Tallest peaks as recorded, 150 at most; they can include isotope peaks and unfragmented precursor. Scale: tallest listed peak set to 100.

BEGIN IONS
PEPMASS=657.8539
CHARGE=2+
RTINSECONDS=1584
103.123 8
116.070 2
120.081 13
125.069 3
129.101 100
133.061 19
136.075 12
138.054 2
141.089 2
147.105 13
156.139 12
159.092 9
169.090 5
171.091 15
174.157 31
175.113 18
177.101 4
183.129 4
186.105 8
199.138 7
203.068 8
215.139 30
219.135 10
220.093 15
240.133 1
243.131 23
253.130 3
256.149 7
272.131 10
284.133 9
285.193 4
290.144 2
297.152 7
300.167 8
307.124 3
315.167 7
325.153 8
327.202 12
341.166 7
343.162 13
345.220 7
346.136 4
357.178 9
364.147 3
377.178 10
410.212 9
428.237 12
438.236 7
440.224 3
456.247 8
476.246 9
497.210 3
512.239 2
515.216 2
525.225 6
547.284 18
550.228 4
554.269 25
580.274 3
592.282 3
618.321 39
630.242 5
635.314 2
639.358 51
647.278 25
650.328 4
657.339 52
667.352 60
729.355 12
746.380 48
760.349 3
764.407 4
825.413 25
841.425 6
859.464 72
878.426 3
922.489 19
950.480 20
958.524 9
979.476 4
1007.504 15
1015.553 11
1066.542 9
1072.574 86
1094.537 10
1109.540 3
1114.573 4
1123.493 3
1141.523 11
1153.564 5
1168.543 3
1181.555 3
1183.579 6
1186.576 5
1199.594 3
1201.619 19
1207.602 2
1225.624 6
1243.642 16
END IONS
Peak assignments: 290.144 y2 | 377.178 y3 | 476.246 y4 | 547.284 y5 | 618.321 y6 | 746.380 y7 | 859.464 y8 | 958.524 y9 | 1015.553 y10 | 1072.574 y11 | 1201.619 y12 | 243.131 b2 | 357.178 b4 | 456.247 b5 | 729.355 y7-NH3 | 438.236 b5-H2O | 215.139 a2 | 327.202 int(GGVL) | 343.162 int(EGGV)
Proposed peptides:
1. IEGGVLQAAVSDR 0.99
Mods: none; Formula: C55H95N17O20; Precursor mass error: -0.5 ppm; Share of listed intensity explained: 34%; Bond coverage: 11 of 12; Observed mass: 1313.693 Da; Stretches of unproven order: D12-R13

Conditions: Cleavage enzyme: trypsin.